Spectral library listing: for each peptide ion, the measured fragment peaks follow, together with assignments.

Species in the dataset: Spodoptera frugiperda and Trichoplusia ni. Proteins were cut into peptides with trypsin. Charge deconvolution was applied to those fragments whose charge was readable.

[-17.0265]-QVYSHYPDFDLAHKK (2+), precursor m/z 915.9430
129.102 70 (y1-H2O)
136.076 84 (imm. Y)
178.236 24
179.092 56
197.103 55 (SH-CO internal)
201.086 36
209.103 37 (AH internal)
225.100 66 (SH internal)
243.135 20
266.162 186 (HK internal)
273.134 56 (HY-CO internal)
275.208 113 (y2)
296.160 17
301.129 61 (HY internal)
322.187 32 (LAH internal)
337.198 18 (AHK internal)
360.162 18
388.162 51 (YSH internal)
412.266 179 (y3)
475.181 49 (PDFD internal)
483.309 64 (y4)
521.250 52
552.255 75
570.267 444 (a5)
580.253 276 (b5-H2O)
596.385 133 (y5)
598.263 649 (b5)
631.316 17
634.339 69
659.302 45 (PDFDLA internal)
712.386 17
733.324 181
734.338 81
761.325 416 (b6)
768.367 66
796.365 146
851.908 21 (y14-NH3(2+))
858.486 138 (y7)
861.463 51
924.453 267
931.439 19
932.505 85
942.466 18
959.427 49
1047.519 74
1052.553 55 (y9-H2O)
1070.564 999 (y9)
1087.516 94
1147.599 21
1148.553 62
1233.628 312 (y10)
1235.485 105 (b10)
1262.624 120
1333.654 20
1348.583 97 (b11)
1370.678 48 (y11)
1372.666 15
1390.684 115
1419.617 226 (b12)
1519.743 36
1529.688 18
1684.780 180 (b14)
1813.874 51
1830.879 603 (p)
Match probability: 99%

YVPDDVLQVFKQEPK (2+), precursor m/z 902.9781
129.102 10 (y1-H2O)
136.076 94 (imm. Y)
213.087 20 (PD internal)
226.155 13 (y2-H2O)
235.119 11
235.144 192 (a2)
244.166 139 (y2)
263.140 29 (b2)
328.114 177 (PDD internal)
341.218 12 (VLQ internal)
355.198 22 (y3-H2O)
373.209 10 (y3)
399.190 65
427.183 133 (VPDD internal)
432.178 14
484.244 12 (y4-NH3)
501.268 29 (y4)
512.272 31
540.268 49 (PDDVL internal)
629.368 49 (y5)
668.324 49 (PDDVLQ internal)
723.891 11
761.406 11
767.393 43
776.429 149 (y6)
842.971 21
869.991 37
870.504 59
872.008 40
873.487 19
875.499 124 (y7)
914.466 20
985.541 20 (y8-H2O)
986.530 49 (y8-NH3)
1003.552 87 (y8)
1116.641 184 (y9)
1170.618 35
1215.726 22
1299.661 207
1330.739 58 (y11)
1445.783 21
1525.801 41 (y13-NH3)
1542.820 999 (y13)
1544.794 49
1562.788 11
1723.956 45
1740.987 517
1805.963 219
Match probability: 99%

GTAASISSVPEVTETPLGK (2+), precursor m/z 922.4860
167.081 11
183.149 11
201.123 12 (SI internal)
204.134 60 (y2)
212.103 138 (b3-H2O)
227.103 43 (PE internal)
230.113 45 (b3)
254.150 12
256.128 20
270.144 11
273.156 29 (a4)
281.125 20
298.175 20
299.136 45
301.151 37 (b4)
323.169 11
325.189 12
326.169 66 (VPE internal)
341.182 24
343.161 22
359.190 19
369.213 24 (TPLG internal)
370.172 77 (b5-H2O)
388.186 40 (b5)
394.208 66
395.194 38
396.261 21 (y4-H2O)
409.206 23
412.219 52
414.271 399 (y4)
427.218 32 (PEVT internal)
438.237 30
455.264 20
456.248 30
457.202 25
469.240 22
481.238 23
483.258 67 (b6-H2O)
497.311 12 (y5-H2O)
501.267 22 (b6)
515.319 138 (y5)
521.235 11
538.258 42
552.280 11
556.261 60 (PEVTE internal)
570.294 21 (b7-H2O)
621.292 11
625.297 13
639.301 97
644.363 35 (y6)
657.310 119 (PEVTET internal)
738.378 29
745.409 122 (y7)
756.392 36 (b9-H2O)
844.481 49 (y8)
867.442 10
1052.568 63 (y10-H2O)
1070.574 999 (y10)
1169.636 65 (y11)
1173.516 73
1256.674 125 (y12)
1343.707 403 (y13)
1456.781 74 (y14)
1543.840 45
Match probability: 99%

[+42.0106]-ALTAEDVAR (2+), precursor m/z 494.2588
136.076 24
142.122 18
145.097 67 (TA-CO internal)
152.107 19
155.082 16 (TA-H2O internal)
169.133 54
173.092 63 (TA internal)
175.119 107 (y1)
185.165 26
187.144 76 (LT-CO internal)
197.128 52 (LT-H2O internal)
215.139 57 (LT internal)
227.139 214 (b2)
229.130 26 (y2-NH3)
233.132 173
246.155 44 (y2)
255.146 21
261.128 53
268.167 21
282.181 32
284.159 14
310.176 222 (b3-H2O)
310.211 13
316.115 25 (AED internal)
328.187 75 (b3)
343.209 19
345.225 201 (y3)
347.167 19
353.219 27
374.213 37
381.215 69 (b4-H2O)
417.164 17 (TAED internal)
456.295 22
460.252 217 (y4)
462.288 26
476.251 19
510.231 38
557.340 25
568.762 17
571.279 30 (y5-H2O)
589.294 546 (y5)
614.363 217
660.332 999 (y6)
717.353 24
727.447 281
743.371 26 (y7-H2O)
744.362 18
761.380 992 (y7)
771.363 169
840.530 17
850.522 72
856.451 126 (y8-H2O)
874.459 39 (y8)
969.500 100
1153.525 216
Match probability: 99%

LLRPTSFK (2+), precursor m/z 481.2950
120.081 174 (imm. F)
129.102 255 (y1-H2O)
130.086 203 (y1-NH3)
136.076 34
147.113 229 (y1)
155.119 24
155.371 21
157.133 17
159.077 24
173.129 136
175.119 42
178.211 100
183.112 85
185.165 108
199.182 38 (a2)
201.122 23
213.161 20
214.007 22
227.175 27 (b2)
234.146 21
246.158 27
252.134 29
257.736 21
258.219 26
294.181 45 (y2)
298.178 29
381.219 22
383.278 71 (b3)
405.910 24
442.938 26
444.282 40
472.772 26
579.314 86 (y5)
602.348 35
628.340 24
640.418 40 (a6)
650.400 111 (b6-H2O)
668.409 315 (b6)
685.391 28
690.344 90
735.419 35 (y6)
749.378 85
760.432 45
787.483 470 (a7)
807.275 25
815.477 329 (b7)
832.522 29
833.492 64
848.510 38
961.584 999 (p)
1126.641 102
1342.710 221
Match probability: 99%

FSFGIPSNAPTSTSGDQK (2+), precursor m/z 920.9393
120.081 161 (imm. F)
129.102 14 (y1-H2O)
133.143 16
135.701 14
144.003 16
187.732 18
202.077 19
202.101 21
207.113 29 (a2)
235.108 80 (b2)
275.173 18 (y2)
292.130 92 (SFG internal)
303.171 23
364.166 31 (b3-H2O)
370.173 61 (PSNA internal)
375.203 19
377.220 28
387.199 23
405.213 20 (SFGI internal)
421.191 31 (b4-H2O)
438.801 18
439.202 79 (b4)
524.289 38
534.261 61 (y5)
635.293 20 (y6)
645.310 23 (y13(2+))
646.263 25
722.333 35 (y7)
902.410 22 (y9-H2O)
991.471 63 (y10)
992.445 23
1015.427 80
1054.465 20
1105.520 34 (y11)
1192.555 33 (y12)
1193.542 29
1271.584 70 (y13-H2O)
1272.561 22 (y13-NH3)
1289.598 999 (y13)
Match probability: 99%